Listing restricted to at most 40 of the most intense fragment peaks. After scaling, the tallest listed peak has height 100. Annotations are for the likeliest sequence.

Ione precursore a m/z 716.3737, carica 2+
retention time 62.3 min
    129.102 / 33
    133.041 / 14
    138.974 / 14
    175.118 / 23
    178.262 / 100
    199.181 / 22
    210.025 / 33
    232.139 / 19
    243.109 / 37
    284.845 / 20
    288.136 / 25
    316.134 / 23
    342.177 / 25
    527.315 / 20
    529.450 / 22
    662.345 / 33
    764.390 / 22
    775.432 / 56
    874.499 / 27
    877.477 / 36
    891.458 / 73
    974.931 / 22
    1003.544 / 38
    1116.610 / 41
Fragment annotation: 175.118 (y1), 288.136 (a2), 316.134 (b2), 662.345 (y5), 775.432 (y6), 874.499 (y7), 1003.544 (y8), 1116.610 (y9)
Call: EWLEVLEETKR
Certainty: 99%
Explained intensity: 34% | Bond coverage: 6 of 10 | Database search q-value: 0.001 | Protein match: Exocyst complex component 8 (Exoc8, Q6PGF7) | Protein positions: 263-273 | Protein's organism: Mus musculus | Observed mass: 1430.733 Da

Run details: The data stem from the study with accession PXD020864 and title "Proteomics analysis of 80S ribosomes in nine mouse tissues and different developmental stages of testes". The sample derives from Mus musculus. Sample details: material: brain; time: adult; extract: 80S ribosome (monosome) proteins. Digested with trypsin. The measurements used Orbitrap Fusion Lumos as the mass spectrometer and HCD for fragmentation.